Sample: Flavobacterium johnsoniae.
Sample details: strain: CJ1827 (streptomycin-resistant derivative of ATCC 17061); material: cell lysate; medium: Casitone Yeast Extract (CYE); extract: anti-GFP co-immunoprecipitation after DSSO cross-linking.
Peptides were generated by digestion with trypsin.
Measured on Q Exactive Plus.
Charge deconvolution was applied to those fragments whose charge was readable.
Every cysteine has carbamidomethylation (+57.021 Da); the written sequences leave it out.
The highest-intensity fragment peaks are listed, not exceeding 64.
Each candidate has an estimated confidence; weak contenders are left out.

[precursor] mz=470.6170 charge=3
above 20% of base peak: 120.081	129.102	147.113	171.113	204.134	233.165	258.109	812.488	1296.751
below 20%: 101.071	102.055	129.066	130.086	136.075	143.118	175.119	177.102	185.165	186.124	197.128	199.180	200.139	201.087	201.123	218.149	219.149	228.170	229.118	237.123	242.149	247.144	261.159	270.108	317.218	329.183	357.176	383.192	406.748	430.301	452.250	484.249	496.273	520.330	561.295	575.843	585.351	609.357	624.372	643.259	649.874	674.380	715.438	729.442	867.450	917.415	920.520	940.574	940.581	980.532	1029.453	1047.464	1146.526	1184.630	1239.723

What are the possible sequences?
IGAEVKPGDILIGK
ID confidence: 0.99
Next best: none close

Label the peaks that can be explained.
101.071 (GA-CO internal) | 102.055 (imm. E) | 129.066 (GA internal) | 129.102 (y1-H2O+) | 130.086 (y1-NH3+) | 143.118 (a2+) | 147.113 (y1+) | 171.113 (b2+) | 186.124 (y2-H2O+) | 201.087 (AE internal) | 201.123 (EV-CO internal) | 204.134 (y2+) | 228.170 (VK internal) | 229.118 (EV internal) | 242.149 (b3+) | 258.109 (GAE internal) | 270.108 (PGD internal) | 317.218 (y3+) | 357.176 (GAEV internal) | 383.192 (PGDI internal) | 406.748 (y8++) | 430.301 (y4+) | 452.250 (b5-H2O+) | 496.273 (PGDIL internal) | 520.330 (y10++) | 575.843 (y11-H2O++) | 609.357 (PGDILI internal) | 715.438 (y7+) | 812.488 (y8+) | 867.450 (b9+) | 940.581 (y9+) | 980.532 (b10+) | 1239.723 (y12+) | 1296.751 (y13+)

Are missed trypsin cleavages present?
None.

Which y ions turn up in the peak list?
y1, y2, y3, y4, y7, y8, y9, y10, y12 and y13.